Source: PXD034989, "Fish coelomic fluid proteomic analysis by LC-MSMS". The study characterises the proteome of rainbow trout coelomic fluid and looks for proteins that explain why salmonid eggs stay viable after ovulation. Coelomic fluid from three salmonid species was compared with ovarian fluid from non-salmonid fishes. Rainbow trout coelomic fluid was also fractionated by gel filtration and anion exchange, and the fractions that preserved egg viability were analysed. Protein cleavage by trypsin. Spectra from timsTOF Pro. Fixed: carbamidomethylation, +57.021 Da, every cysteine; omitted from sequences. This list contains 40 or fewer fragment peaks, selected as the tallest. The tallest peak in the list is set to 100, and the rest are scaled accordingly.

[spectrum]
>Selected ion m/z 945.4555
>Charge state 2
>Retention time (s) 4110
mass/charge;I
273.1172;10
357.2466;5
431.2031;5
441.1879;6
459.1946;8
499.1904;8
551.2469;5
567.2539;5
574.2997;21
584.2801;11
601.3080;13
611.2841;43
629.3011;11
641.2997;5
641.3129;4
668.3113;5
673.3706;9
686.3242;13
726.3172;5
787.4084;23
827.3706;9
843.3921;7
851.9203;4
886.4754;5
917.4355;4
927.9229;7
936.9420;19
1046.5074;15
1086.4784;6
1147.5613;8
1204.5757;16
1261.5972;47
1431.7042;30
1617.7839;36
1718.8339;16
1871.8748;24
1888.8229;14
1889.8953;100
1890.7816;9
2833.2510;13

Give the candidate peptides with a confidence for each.
GNTWGLGGTCVNVGCIPK (high, 99%)

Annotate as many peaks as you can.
{"b3+": 273.12, "y3+": 357.25, "a4+": 431.20, "b4-H2O+": 441.19, "b4+": 459.19, "b5-NH3+": 499.19, "y5+": 574.30, "a6+": 601.31, "b6-H2O+": 611.28, "b6+": 629.30, "b7-H2O+": 668.31, "y6+": 673.37, "b7+": 686.32, "b8-NH3+": 726.32, "y7+": 787.41, "b9-NH3+": 827.37, "y8+": 886.48, "parent-NH3++": 936.94, "y9+": 1046.51, "b11-NH3+": 1086.48, "y10+": 1147.56, "y11+": 1204.58, "y12+": 1261.60, "y14+": 1431.70, "y15+": 1617.78, "y16+": 1718.83, "parent+": 1889.90}

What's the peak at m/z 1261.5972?
m/z 1261.5972 is y12+: the last 12 residues (GGTCVNVGCIPK), charge 1+.

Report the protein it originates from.
thioredoxin-disulfide reductase (NADPH) (TrxR3b, A0A068QLY7, Oncorhynchus mykiss), residues 153 to 170 (other genes whose proteins hold it: 5).

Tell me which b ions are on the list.
b3, b4, b6 and b7.